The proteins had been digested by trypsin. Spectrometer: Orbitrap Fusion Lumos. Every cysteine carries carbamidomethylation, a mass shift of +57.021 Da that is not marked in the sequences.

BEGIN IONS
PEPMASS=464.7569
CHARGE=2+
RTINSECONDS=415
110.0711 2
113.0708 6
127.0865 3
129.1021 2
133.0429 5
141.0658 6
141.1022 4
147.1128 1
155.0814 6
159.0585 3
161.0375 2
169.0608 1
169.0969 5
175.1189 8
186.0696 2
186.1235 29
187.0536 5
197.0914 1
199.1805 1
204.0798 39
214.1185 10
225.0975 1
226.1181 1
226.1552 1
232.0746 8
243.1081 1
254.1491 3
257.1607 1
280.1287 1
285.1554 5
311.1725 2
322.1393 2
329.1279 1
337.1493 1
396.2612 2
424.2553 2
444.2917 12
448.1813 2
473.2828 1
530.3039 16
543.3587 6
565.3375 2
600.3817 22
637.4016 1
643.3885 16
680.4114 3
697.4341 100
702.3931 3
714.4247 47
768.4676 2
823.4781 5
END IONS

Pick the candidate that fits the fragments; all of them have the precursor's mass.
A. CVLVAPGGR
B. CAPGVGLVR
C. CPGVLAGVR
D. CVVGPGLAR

Candidate B.

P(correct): 99%
Annotation:
int(PG-CO): 127.09
a1: 133.04
int(AP-CO): 141.10
int(PG): 155.08
int(AP): 169.10
y1: 175.12
a2: 204.08
int(GVG): 214.12
int(APG): 226.12
b2: 232.07
int(PGV): 254.15
y2-NH3: 257.16
int(PGVG): 311.17
b3: 329.13
int(PGVGL): 424.26
y4: 444.29
y5: 543.36
y6: 600.38
y7-NH3: 680.41
y7: 697.43
y8: 768.47